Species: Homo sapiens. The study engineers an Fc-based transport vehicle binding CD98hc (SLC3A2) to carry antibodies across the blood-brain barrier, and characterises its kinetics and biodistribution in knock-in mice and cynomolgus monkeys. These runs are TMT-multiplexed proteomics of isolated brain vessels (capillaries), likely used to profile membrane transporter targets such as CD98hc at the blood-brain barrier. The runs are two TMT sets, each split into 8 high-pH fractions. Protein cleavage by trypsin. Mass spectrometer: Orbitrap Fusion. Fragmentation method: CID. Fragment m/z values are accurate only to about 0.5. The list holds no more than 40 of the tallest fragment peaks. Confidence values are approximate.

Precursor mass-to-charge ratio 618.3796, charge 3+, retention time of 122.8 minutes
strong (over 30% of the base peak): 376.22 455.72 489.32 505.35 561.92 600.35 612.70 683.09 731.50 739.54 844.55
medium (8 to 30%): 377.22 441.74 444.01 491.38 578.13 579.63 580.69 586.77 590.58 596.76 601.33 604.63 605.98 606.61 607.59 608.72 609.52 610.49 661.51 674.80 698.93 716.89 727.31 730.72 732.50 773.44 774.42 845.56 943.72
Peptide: (tmt)-LETSLHVLNQIK(tmt) (prob. 0.99)
Elemental formula: C78[13C]8H147N19[15N]2O23
Calculated mass: 1852.1188 Da
Mass error: -1.0 ppm
Share of listed intensity explained: 74%
Bond coverage: 6 of 11
From protein: Nesprin-2 (SYNE2, Q8WXH0)
Species: Homo sapiens
Order not shown by the fragments: L1-L5, N9-Q10
What each peak is:
y1: 376.22
y1 isotope: 377.22
b6^2+: 455.72
y2: 489.32
b7^2+: 505.35
b8^2+: 561.92
y3-17: 600.35
y3-17 isotope: 601.33
prec-18^3+: 612.70
b10^2+: 683.09
y4: 731.50
y4 isotope: 732.50
b11^2+: 739.54
b5: 773.44
b5 isotope: 774.42
y5: 844.55
y5 isotope: 845.56
y6: 943.72